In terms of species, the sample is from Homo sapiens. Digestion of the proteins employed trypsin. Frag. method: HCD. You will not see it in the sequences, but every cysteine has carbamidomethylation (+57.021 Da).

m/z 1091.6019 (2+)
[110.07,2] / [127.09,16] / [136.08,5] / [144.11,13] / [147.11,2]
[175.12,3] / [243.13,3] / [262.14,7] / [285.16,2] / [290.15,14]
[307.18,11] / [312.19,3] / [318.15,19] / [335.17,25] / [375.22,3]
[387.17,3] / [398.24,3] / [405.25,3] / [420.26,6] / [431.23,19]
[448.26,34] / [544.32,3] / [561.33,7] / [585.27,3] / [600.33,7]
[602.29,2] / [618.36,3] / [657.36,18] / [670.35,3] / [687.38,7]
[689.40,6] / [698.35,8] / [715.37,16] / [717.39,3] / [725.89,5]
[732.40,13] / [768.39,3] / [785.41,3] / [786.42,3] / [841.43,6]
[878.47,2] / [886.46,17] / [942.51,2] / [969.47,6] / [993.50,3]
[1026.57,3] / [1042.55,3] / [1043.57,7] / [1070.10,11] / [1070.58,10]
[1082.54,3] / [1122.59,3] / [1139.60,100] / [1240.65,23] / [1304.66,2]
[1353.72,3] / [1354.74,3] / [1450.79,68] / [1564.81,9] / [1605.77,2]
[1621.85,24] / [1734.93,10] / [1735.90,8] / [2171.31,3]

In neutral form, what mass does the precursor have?
2181.189 Da, where the mass equals 2 times (m/z − 1.00728).

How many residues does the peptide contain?
20 residues long.

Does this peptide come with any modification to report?
Yes, the peptide bears carbamylation on the N-terminus.

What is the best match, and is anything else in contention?
(+43.01)-KYILGNPLTPGVTQGPQIDK
Confidence in the match: 0.98

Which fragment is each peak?
- 136.08: immonium Y
- 144.11: a1
- 147.11: y1
- 262.14: y2
- 285.16: internal-LGN
- 307.18: a2
- 312.19: internal-PLT
- 318.15: b2-NH3
- 335.17: b2
- 375.22: y3
- 398.24: internal-ILGN
- 420.26: a3
- 431.23: b3-NH3
- 448.26: b3
- 544.32: b4-NH3
- 561.33: b4
- 600.33: y5
- 618.36: b5
- 657.36: y6
- 715.37: b6-NH3
- 717.39: y14-NH3 2+
- 725.89: y14 2+
- 732.40: b6
- 768.39: y7-NH3
- 785.41: y7
- 886.46: y8
- 1026.57: b9-NH3
- 1042.55: y10
- 1122.59: y11-NH3
- 1139.60: y11
- 1240.65: y12
- 1353.72: y13
- 1450.79: y14
- 1564.81: y15
- 1621.85: y16
- 1734.93: y17

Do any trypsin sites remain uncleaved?
1, on the C-terminal side of K1.

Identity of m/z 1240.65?
Peak m/z 1240.65 -> y12: the last 12 residues (TPGVTQGPQIDK), charge 1+.